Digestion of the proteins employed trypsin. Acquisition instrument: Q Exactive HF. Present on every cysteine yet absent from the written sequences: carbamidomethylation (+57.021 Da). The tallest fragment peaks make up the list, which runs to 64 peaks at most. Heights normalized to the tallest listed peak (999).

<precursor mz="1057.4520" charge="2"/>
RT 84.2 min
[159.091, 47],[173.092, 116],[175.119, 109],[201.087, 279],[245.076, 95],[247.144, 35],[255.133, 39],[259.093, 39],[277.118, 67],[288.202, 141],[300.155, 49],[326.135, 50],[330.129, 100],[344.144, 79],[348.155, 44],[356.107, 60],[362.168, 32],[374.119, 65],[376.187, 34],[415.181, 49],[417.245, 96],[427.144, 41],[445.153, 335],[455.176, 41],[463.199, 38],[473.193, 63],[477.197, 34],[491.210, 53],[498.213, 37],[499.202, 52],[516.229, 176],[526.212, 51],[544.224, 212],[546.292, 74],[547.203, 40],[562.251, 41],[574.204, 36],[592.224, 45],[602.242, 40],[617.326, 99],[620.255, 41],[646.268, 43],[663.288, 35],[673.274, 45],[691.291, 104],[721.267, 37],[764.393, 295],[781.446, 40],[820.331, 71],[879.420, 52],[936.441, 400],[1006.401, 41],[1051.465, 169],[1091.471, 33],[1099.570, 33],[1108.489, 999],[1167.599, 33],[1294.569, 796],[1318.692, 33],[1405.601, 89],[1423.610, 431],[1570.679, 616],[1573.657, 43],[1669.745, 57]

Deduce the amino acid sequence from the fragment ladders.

Precursor (2+) at m/z 1057.4520: neutral mass 2112.889 Da.

y ions: C-terminus first, starting mass water plus a proton (19.018):
y1 175.119: +156.101 = R
y2 288.202: +113.083 = L/I
y3 417.245: +129.043 = E
y4 546.292: +129.047 = E
y5 617.326: +71.034 = A
y6 764.393: +147.067 = F
y7 879.420: +115.027 = D
y8 936.441: +57.021 = G
y9 1051.465: +115.024 = D
y10 1108.489: +57.024 = G
y11 1294.569: +186.080 = W
y12 1423.610: +129.041 = E
y13 1570.679: +147.069 = F
y14 1669.745: +99.066 = V
Delta mass, final y ion to intact peptide (MH+): 444.15 = a gap (residues unknown)

Series: b; read from: N-terminus; start: a proton (1.007):
b2 201.087: +200.080 = perhaps A + E (order unknown)
b3 330.129: +129.042 = E
b4 445.153: +115.024 = D
b5 544.224: +99.071 = V
b6 691.291: +147.067 = F
b7 820.331: +129.040 = E

Result: {200.080}EDVFEWGDGDFAEELR, incomplete where a mass is shown. L = Leu or Ile.

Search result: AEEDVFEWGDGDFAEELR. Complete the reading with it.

The gap of 200.080 is AE, calculated 200.080.
The whole peptide comes to 2112.891 Da, against 2112.889 measured.

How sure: 0.99
Fragment annotation: immonium W 159.091 | a2 173.092 | y1 175.119 | b2 201.087 | ED internal 245.076 | VF internal 247.144 | EE internal 259.093 | FE internal 277.118 | y2 288.202 | EDV-H2O internal 326.135 | b3 330.129 | EDV internal 344.144 | FAE internal 348.155 | EED-H2O internal 356.107 | DVF internal 362.168 | EED internal 374.119 | VFE internal 376.187 | y3 417.245 | b4-H2O 427.144 | b4 445.153 | FEW internal 463.199 | FAEE internal 477.197 | EDVF internal 491.210 | a5 516.229 | b5-H2O 526.212 | b5 544.224 | y4 546.292 | y5 617.326 | b6 691.291 | y6 764.393 | b7 820.331 | y7 879.420 | y8 936.441 | y9 1051.465 | y10-NH3 1091.471 | y10 1108.489 | y11 1294.569 | y12-H2O 1405.601 | y12 1423.610 | y13 1570.679 | y14 1669.745